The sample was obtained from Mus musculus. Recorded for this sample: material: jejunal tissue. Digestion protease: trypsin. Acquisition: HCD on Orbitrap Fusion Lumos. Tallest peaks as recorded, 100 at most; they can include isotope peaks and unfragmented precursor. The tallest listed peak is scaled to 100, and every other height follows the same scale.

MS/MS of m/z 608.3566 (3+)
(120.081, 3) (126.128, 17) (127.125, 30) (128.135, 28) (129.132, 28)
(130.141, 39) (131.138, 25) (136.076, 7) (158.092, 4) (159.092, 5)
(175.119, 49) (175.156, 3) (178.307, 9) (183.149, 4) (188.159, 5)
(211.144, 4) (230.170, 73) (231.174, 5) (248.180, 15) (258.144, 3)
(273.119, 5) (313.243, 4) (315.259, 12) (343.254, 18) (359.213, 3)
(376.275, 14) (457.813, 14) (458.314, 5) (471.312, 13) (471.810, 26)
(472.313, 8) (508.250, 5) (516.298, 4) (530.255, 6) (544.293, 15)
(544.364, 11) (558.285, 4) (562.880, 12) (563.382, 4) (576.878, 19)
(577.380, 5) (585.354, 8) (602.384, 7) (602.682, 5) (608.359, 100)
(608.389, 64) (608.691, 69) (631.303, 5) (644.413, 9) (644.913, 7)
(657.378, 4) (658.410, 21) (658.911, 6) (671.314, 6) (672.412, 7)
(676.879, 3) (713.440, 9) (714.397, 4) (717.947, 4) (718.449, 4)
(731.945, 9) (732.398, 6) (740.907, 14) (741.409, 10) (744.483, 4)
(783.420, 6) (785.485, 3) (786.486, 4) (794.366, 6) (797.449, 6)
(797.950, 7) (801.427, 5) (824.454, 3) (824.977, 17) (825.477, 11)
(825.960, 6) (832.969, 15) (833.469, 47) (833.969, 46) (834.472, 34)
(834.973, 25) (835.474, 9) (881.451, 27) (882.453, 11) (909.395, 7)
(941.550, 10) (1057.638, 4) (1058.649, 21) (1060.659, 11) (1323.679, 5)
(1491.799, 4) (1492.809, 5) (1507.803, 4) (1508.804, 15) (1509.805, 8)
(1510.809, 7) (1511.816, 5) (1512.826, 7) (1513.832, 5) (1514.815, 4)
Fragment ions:
| m/z | ion |
|---|---|
| 175.12 | y1 +R |
| 508.25 | y4 +FAD |
| 671.31 | y5 +Y |
| 881.45 | y7 +PL |
| 676.88 | y9²⁺ +NK[+229.1629] |
| 740.91 | y10²⁺ +Q |
| 343.25 | b1 +[+229.1629]-I |
| 471.31 | b2 +Q |
| 585.35 | b3 +N |
| 471.81 | b4²⁺ +K[+229.1629] |
| 576.88 | b6²⁺ +PL |
| 658.41 | b7²⁺ +Y |
| 731.95 | b8²⁺ +F |
| 824.98 | b10²⁺ +AD |
| 158.09 | y1-NH3 |
| 273.12 | y2-NH3 |
| 732.40 | y10-NH3²⁺ |
| 315.26 | a1 |
| 602.68 | prec-NH3³⁺ |
| 608.36 | prec³⁺ |
| 120.08 | Imm-F |
| 136.08 | Imm-Y |
| 230.17 | cleaved tag |
| 126.13 | reporter |
| 127.13 | reporter |
| 128.14 | reporter |
| 129.13 | reporter |
| 130.14 | reporter |
| 131.14 | reporter |
| 231.17 | cleaved tag 13C |
| 472.31 | b4²⁺ 13C |
| 577.38 | b6²⁺ 13C |
| 608.69 | prec³⁺ 13C |
| 658.91 | b7²⁺ 13C |
| 741.41 | y10²⁺ 13C |
| 825.48 | b10²⁺ 13C |
| 882.45 | y7 13C |
Match: [+229.1629]-IQNK[+229.1629]PLYFADR (prob. 99%)
Molecular formula: C79[13C]8H137N19[15N]2O21 | Calculated mass: 1822.0507 Da | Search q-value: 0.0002 | Protein's organism: Mus musculus | Cleavage: one end was not made by the enzyme